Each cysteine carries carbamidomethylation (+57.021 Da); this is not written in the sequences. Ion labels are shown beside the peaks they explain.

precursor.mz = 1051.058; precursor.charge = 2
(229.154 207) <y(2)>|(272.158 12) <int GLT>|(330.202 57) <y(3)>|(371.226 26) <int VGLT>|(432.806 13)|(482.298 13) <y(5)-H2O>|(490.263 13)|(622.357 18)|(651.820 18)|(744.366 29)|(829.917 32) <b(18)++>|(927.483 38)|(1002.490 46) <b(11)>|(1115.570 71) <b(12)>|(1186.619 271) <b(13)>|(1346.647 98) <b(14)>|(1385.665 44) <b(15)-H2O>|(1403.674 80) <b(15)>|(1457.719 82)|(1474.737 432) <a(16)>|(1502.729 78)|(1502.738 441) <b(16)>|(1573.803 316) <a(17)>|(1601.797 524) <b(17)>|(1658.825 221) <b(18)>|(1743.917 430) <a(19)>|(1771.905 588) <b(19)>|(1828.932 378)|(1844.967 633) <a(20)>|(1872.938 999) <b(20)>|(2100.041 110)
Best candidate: LSSTTGNAGGRLACGVVGLTPL
Probability correct: 0.90
Modifications: only the fixed ones
Explained intensity: 88%
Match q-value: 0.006
Measured neutral mass: 2100.101 Da
Residues the ladder does not order: L1-R11, P21-L22

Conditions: The material is from Physcomitrium patens. The digest was prepared with trypsin. Instrument: LTQ Orbitrap Velos.